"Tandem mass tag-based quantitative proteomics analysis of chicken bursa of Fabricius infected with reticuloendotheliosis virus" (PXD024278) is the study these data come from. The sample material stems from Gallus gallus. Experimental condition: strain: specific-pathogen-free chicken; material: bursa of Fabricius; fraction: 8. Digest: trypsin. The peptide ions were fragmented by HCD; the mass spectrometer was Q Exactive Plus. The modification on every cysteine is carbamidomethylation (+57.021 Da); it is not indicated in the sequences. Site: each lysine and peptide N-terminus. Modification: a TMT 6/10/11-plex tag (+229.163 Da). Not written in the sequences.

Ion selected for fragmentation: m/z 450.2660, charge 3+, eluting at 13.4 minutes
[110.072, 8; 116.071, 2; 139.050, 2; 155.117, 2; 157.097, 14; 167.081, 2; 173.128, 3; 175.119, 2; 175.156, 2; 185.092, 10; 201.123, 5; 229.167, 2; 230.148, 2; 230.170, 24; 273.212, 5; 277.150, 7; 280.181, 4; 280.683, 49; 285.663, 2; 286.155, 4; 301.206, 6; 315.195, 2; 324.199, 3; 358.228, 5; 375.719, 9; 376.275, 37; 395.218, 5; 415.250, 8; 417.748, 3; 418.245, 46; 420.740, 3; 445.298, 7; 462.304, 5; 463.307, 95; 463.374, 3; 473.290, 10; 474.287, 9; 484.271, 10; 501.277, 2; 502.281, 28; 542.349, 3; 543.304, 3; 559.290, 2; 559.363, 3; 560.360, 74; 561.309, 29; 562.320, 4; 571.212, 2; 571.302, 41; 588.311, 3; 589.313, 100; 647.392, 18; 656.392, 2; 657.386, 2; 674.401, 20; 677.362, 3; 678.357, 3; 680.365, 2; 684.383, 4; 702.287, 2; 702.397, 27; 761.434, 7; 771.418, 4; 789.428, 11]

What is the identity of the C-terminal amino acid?
It is lysine (K).

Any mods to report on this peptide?
No reportable modification.

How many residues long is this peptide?
10 residues long.

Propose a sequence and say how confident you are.
AGGSSLSPSK
How sure: 0.99

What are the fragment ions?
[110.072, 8 unknown; 116.071, 2 unknown; 139.050, 2 unknown; 155.117, 2 unknown; 157.097, 14 internal-SP-CO; 167.081, 2 internal-SP-H2O; 173.128, 3 internal-SL-CO; 175.119, 2 unknown; 175.156, 2 unknown; 185.092, 10 internal-SP; 201.123, 5 internal-SL; 229.167, 2 unknown; 230.148, 2 unknown; 230.170, 24 cleaved tag; 273.212, 5 a1; 277.150, 7 unknown; 280.181, 4 unknown; 280.683, 49 y3++; 285.663, 2 unknown; 286.155, 4 unknown; 301.206, 6 b1; 315.195, 2 y4-H2O++; 324.199, 3 y4++; 358.228, 5 b2; 375.719, 9 unknown; 376.275, 37 y1; 395.218, 5 unknown; 415.250, 8 b3; 417.748, 3 unknown; 418.245, 46 unknown; 420.740, 3 unknown; 445.298, 7 y2-H2O; 462.304, 5 unknown; 463.307, 95 y2; 463.374, 3 unknown; 473.290, 10 unknown; 474.287, 9 a4; 484.271, 10 b4-H2O; 501.277, 2 unknown; 502.281, 28 b4; 542.349, 3 y3-H2O; 543.304, 3 unknown; 559.290, 2 unknown; 559.363, 3 unknown; 560.360, 74 y3; 561.309, 29 unknown; 562.320, 4 unknown; 571.212, 2 unknown; 571.302, 41 b5-H2O; 588.311, 3 unknown; 589.313, 100 b5; 647.392, 18 y4; 656.392, 2 unknown; 657.386, 2 unknown; 674.401, 20 a6; 677.362, 3 unknown; 678.357, 3 unknown; 680.365, 2 unknown; 684.383, 4 b6-H2O; 702.287, 2 unknown; 702.397, 27 b6; 761.434, 7 a7; 771.418, 4 b7-H2O; 789.428, 11 b7]

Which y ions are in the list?
y1, y2, y3 and y4.

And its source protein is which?
H1.10 linker histone (H1-10, A0A8V1A3E8), residues 33 to 42.

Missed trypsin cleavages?
Missed sites: 0.